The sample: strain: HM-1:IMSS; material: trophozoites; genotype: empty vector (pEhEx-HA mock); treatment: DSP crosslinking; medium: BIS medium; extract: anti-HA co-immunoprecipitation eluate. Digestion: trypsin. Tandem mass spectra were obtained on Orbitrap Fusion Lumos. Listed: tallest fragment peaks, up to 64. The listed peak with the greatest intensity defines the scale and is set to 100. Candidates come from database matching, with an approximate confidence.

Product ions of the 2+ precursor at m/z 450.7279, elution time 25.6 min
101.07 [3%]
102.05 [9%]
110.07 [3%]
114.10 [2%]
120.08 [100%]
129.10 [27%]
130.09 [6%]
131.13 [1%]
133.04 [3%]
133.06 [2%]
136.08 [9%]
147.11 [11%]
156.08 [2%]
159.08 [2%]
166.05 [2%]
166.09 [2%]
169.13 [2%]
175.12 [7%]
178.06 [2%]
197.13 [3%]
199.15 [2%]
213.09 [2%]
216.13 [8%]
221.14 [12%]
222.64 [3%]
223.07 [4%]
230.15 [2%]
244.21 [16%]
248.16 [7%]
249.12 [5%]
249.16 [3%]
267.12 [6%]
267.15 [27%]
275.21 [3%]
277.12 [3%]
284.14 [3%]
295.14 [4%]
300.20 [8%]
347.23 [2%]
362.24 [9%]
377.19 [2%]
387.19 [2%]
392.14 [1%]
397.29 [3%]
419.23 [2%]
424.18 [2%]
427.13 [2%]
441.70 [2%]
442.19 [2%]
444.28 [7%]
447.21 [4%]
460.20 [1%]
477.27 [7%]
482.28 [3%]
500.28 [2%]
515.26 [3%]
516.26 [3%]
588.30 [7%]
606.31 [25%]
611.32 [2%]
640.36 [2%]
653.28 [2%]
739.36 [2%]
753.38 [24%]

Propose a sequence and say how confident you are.
FFEDSKK
Estimated probability: 0.99

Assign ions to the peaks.
102.05 imm(E), 120.08 imm(F), 129.10 y1-H2O, 130.09 y1-NH3, 147.11 y1, 216.13 internal SK, 249.12 internal FE-CO, 267.15 a2, 275.21 y2, 277.12 internal FE, 295.14 b2, 362.24 y3, 377.19 y6(2+), 392.14 internal FED, 424.18 b3, 460.20 internal EDSK, 477.27 y4, 588.30 y5-H2O, 606.31 y5, 753.38 y6

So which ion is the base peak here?
m/z 120.08 is labelled imm(F), which refers to the immonium ion of phenylalanine.